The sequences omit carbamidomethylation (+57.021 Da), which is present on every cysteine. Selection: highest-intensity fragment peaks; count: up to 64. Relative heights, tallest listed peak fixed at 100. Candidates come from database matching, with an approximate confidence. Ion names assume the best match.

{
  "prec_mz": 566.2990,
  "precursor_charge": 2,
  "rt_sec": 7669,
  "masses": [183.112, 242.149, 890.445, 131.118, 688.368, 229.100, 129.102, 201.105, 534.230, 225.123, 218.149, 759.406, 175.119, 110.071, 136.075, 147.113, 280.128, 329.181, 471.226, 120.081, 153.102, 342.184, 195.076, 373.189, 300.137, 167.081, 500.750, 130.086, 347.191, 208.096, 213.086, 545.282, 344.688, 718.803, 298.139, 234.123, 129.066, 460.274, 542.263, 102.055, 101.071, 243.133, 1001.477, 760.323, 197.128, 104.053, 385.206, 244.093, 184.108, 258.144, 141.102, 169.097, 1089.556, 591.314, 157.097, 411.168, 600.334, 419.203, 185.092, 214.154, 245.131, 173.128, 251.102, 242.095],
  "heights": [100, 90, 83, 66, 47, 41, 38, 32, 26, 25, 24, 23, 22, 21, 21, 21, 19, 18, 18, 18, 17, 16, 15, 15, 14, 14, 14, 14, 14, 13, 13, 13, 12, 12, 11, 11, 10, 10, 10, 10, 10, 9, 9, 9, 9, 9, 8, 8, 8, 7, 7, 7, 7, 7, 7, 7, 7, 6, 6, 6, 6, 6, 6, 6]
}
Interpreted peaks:
242.149: b2
890.445: y8
688.368: y6
129.102: y1-H2O
225.123: b2-NH3
218.149: y2
759.406: y7
147.113: y1
329.181: y3-H2O
471.226: int PMIE
342.184: int PMI
373.189: b3
300.137: int MAP
500.750: y9-H2O++
130.086: y1-NH3
347.191: y3
344.688: y6++
460.274: y4
542.263: int PMIEA
102.055: imm E
101.071: imm Q
1001.477: y9-NH3
104.053: imm M
591.314: y5
214.154: a2
Candidates:
1. IQMAPMIEAK - 99%
PTMs: none | Molecular formula: C49H86N12O14S2 | Calculated monoisotopic mass: 1130.5828 Da | Intensity explained: 47% | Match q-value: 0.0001 | Source protein: Vitellogenin domain-containing protein (Bm14109, A0A4E9FEZ1) | Location: 209-218 | Precursor neutral mass: 1130.583 Da | Stretches of unproven order: I1-Q2

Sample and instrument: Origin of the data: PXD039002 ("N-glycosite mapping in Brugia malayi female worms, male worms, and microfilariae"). The sample material stems from Brugia malayi. Conditions of this sample: material: whole worms; time: adult male; treatment: PNGase F deglycosylation in 18O water; extract: total tryptic peptides (no enrichment). Digestion: trypsin. The measurements were made on Q Exactive.